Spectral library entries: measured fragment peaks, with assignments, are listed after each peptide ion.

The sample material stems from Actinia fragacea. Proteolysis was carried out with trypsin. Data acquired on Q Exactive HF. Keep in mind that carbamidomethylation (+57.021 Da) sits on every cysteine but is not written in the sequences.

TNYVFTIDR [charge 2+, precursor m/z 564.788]
(913.476,495) (y7)
(828.451,108)
(750.412,494) (y6)
(715.369,103)
(682.853,109)
(682.351,97)
(654.832,119)
(651.345,1000) (y5)
(606.300,67)
(586.327,67)
(504.276,188) (y4)
(489.247,63)
(433.208,166)
(415.196,79)
(403.229,76) (y3)
(379.160,286) (b3)
(350.171,115)
(334.138,119)
(332.159,98)
(301.129,103)
(279.133,243)
(270.108,67)
(263.138,302) (int YV)
(246.180,81)
(244.165,64)
(243.133,65)
(235.144,96) (int YV-CO)
(235.107,67)
(229.118,117) (int ID)
(229.092,63)
(228.134,94)
(216.097,841) (b2)
(215.139,137) (int TI)
(213.087,72)
(210.966,120)
(201.123,130) (int ID-CO)
(200.139,94)
(199.071,114) (b2-NH3)
(187.144,157) (int TI-CO)
(187.107,81)
(185.092,99)
(183.149,80)
(181.060,89)
(175.119,522) (y1)
(172.071,69)
(171.113,84)
(171.076,130)
(159.091,318)
(157.097,75)
(147.112,303)
(147.076,74)
(143.118,73)
(136.075,541) (immonium Y)
(133.043,97)
(130.086,116)
(130.050,66)
(129.102,391)
(129.066,160)
(120.081,397) (immonium F)
(116.071,70)
(110.071,236)
(104.053,67)
(102.055,124)
(101.071,105)
P(correct): 0.99

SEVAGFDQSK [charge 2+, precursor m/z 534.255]
(938.462,44)
(851.424,237) (y8)
(839.387,26)
(775.402,24)
(752.355,523) (y7)
(734.344,33) (y7-H2O)
(726.303,49)
(710.365,30)
(681.318,410) (y6)
(663.312,19) (y6-H2O)
(640.358,59)
(639.271,18)
(624.298,66) (y5)
(612.363,56)
(519.220,22)
(477.229,122) (y4)
(460.205,21) (y4-NH3)
(429.208,29)
(412.182,21)
(408.186,32)
(391.160,58) (int FDQ)
(362.202,94) (y3)
(345.176,102) (y3-NH3)
(344.192,54) (y3-H2O)
(337.149,31)
(331.124,18) (int DQS)
(320.123,35) (int GFD)
(316.150,182) (b3)
(298.138,27) (b3-H2O)
(276.133,29) (int AGF)
(263.103,27) (int FD)
(258.108,36)
(246.156,37)
(244.092,46) (int DQ)
(234.144,65) (y2)
(223.107,27)
(217.081,1000) (b2)
(216.134,19) (y2-H2O)
(216.097,25) (int QS)
(212.102,23)
(210.210,29)
(205.097,30) (int GF)
(201.123,32)
(199.071,20) (b2-H2O)
(189.087,545) (a2)
(187.071,19)
(177.102,21) (int GF-CO)
(175.119,43)
(171.112,75) (int VA)
(171.076,111)
(159.076,18)
(154.049,105)
(147.112,61) (y1)
(147.076,32)
(143.118,93) (int VA-CO)
(136.075,51)
(130.086,32) (y1-NH3)
(130.050,20)
(129.102,141) (y1-H2O)
(126.055,68)
(120.081,65) (immonium F)
(110.071,55)
(102.055,40) (immonium E)
(101.071,45) (immonium Q)
P(correct): 0.99

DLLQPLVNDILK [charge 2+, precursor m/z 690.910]
(1152.688,21) (y10)
(1039.608,32) (y9)
(1022.583,143) (y9-NH3)
(1021.601,31) (y9-H2O)
(912.657,12)
(911.550,1000) (y8)
(894.527,24) (y8-NH3)
(814.496,65) (y7)
(765.447,35)
(762.412,14)
(737.451,15)
(701.414,84) (y6)
(652.362,78) (int PLVNDI)
(650.313,25)
(649.331,15)
(635.337,25)
(624.368,25)
(602.346,106) (y5)
(555.308,13)
(539.322,11)
(539.279,128) (int PLVND)
(522.255,13)
(521.270,28)
(511.302,100) (y9-H2O 2+)
(493.274,19)
(488.305,34) (y4)
(470.257,20) (b4)
(456.279,71) (y8 2+)
(456.243,18) (int NDIL)
(442.227,20) (int LVND)
(424.253,29) (int PLVN)
(421.243,19)
(393.247,16)
(383.228,21)
(373.279,24) (y3)
(359.226,50)
(357.175,18)
(343.158,39) (int NDI)
(342.201,194) (b3)
(329.144,18) (int VND)
(324.190,13) (b3-H2O)
(314.206,12) (a3)
(310.210,36) (int PLV)
(297.179,18)
(296.196,16)
(294.179,12)
(263.138,20)
(260.196,28) (y2)
(242.149,203) (int LQ)
(230.076,11) (int ND)
(229.117,615) (b2)
(227.174,13) (int LL)
(225.122,24)
(211.143,37) (int PL)
(201.122,352) (a2)
(199.180,11) (int LL-CO)
(185.164,13)
(183.148,25) (int PL-CO)
(183.112,13)
(147.112,35) (y1)
(131.117,58)
(130.086,17) (y1-NH3)
(129.102,18) (y1-H2O)
(101.071,74) (immonium Q)
P(correct): 0.99